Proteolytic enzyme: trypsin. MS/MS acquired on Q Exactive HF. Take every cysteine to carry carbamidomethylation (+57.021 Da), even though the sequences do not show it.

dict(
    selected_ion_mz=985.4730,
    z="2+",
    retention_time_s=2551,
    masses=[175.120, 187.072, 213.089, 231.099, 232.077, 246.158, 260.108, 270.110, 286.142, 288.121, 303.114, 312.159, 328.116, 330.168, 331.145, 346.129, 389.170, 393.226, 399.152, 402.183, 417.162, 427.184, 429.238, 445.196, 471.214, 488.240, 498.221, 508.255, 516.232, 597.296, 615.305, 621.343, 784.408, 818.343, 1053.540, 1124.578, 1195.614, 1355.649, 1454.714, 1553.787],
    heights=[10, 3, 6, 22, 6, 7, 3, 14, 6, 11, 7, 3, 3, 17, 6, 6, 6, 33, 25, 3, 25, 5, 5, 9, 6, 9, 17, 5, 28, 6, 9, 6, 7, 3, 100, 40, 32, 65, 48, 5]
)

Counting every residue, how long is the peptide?
Its length is 18 residues.

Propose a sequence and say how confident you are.
ADTEVVCAAPTAYIDFAR (confident, 99%)

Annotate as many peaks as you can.
| m/z | ion |
|---|---|
| 175.12 | y1 |
| 187.07 | b2 |
| 213.09 | int(TE-H2O) |
| 231.10 | int(TE) |
| 232.08 | int(CA) |
| 246.16 | y2 |
| 260.11 | int(VC) |
| 270.11 | b3-H2O |
| 288.12 | b3 |
| 303.11 | int(CAA) |
| 312.16 | int(TEV-H2O) |
| 328.12 | int(DTE-H2O) |
| 330.17 | int(TEV) |
| 331.15 | int(VCA) |
| 346.13 | int(DTE) |
| 389.17 | a4 |
| 393.23 | y3 |
| 399.15 | b4-H2O |
| 402.18 | int(VCAA) |
| 417.16 | b4 |
| 429.24 | int(TEVV) |
| 445.20 | int(DTEV) |
| 488.24 | a5 |
| 498.22 | b5-H2O |
| 508.26 | y4 |
| 516.23 | b5 |
| 597.30 | b6-H2O |
| 615.31 | b6 |
| 621.34 | y5 |
| 784.41 | y6 |
| 1053.54 | y9 |
| 1124.58 | y10 |
| 1195.61 | y11 |
| 1355.65 | y12 |
| 1454.71 | y13 |
| 1553.79 | y14 |

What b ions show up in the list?
b2, b3, b4, b5 and b6.

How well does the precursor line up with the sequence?
The theoretical m/z is 985.4698, which gives an error of +3.2 ppm.

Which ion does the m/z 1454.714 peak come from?
The ion observed at m/z 1454.714 is y13. It represents the last 13 residues (VCAAPTAYIDFAR), charge 1+.